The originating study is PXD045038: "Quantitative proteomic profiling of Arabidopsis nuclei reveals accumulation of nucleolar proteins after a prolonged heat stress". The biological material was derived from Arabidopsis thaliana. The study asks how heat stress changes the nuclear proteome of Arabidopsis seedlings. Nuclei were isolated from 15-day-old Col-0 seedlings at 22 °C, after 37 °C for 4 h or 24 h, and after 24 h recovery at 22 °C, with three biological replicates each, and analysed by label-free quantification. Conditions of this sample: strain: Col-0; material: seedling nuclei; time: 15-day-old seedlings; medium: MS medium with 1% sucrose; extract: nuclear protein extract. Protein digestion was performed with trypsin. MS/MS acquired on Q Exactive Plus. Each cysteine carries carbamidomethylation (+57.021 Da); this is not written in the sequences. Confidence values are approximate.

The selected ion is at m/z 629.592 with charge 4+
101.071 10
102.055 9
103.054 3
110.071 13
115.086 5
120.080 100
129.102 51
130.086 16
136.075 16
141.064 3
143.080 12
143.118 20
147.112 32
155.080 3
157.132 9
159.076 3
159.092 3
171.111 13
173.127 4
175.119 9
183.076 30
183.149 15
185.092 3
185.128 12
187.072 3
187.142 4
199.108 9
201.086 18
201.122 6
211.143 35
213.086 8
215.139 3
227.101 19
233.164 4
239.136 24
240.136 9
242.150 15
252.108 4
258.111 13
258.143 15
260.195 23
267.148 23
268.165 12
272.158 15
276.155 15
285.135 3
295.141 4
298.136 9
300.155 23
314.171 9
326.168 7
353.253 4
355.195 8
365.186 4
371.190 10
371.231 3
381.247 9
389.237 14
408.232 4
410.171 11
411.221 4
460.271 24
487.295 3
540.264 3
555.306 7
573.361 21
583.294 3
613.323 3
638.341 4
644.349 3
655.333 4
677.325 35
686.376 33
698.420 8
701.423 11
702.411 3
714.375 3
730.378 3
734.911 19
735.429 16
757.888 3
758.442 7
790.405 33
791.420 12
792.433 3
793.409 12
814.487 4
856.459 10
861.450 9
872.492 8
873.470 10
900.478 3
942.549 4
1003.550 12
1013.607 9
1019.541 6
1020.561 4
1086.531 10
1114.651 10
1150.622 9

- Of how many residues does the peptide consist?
  The peptide has 23 residues.

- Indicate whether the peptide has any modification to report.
  No, none to report.

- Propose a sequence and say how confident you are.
  FFDPLGLAADPEKTAQLQLAEIK, 99%

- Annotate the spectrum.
  Imm-Q 101.071; Imm-E 102.055; Imm-F 120.080; y1-H2O 129.102; y1-NH3 130.086; y1 147.112; GLA internal 242.150; y2 260.195; a2 267.148; PLG internal 268.165; b2 295.141; LAE internal 314.171; DPL internal 326.168; PEK internal 355.195; LAAD internal 371.190; y3-H2O 371.231; PLGL internal 381.247; y3 389.237; b3 410.171; y4 460.271; y5 573.361; PEKTAQ internal 655.333; b6 677.325; y6 701.423; y13^2 734.911; b7 790.405; y14^2 792.433; y7 814.487; b8 861.450; y8 942.549; y9 1013.607; b19-H2O^2 1019.541; y10 1114.651